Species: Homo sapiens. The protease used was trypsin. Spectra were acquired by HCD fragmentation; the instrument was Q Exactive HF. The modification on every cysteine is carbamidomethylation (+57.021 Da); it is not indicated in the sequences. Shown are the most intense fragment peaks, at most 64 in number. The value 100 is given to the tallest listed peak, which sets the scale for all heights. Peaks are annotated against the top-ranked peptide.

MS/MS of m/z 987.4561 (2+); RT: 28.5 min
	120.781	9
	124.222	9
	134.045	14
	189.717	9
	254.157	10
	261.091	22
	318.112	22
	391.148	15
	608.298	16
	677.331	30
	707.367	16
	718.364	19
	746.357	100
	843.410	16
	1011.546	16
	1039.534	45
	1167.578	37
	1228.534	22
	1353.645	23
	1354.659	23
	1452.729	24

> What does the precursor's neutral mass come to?
Result 1972.898 Da; calc: (m/z − 1.00728) × 2.

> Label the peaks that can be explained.
ion	m/z
y1	134.045
b2	254.157
int(ME)	261.091
int(MEG)	318.112
y4	391.148
b12^2	677.331
b13-NH3^2	718.364
b6	746.357
b7	843.410
b9	1039.534
b10	1167.578
y12	1228.534
b12	1353.645
b12 13C	1354.659
b13	1452.729

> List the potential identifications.
RPQYSNPPVQGEVMEGAD, 0.99

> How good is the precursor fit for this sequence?
The computed m/z is 987.4547; the error is therefore +1.4 ppm.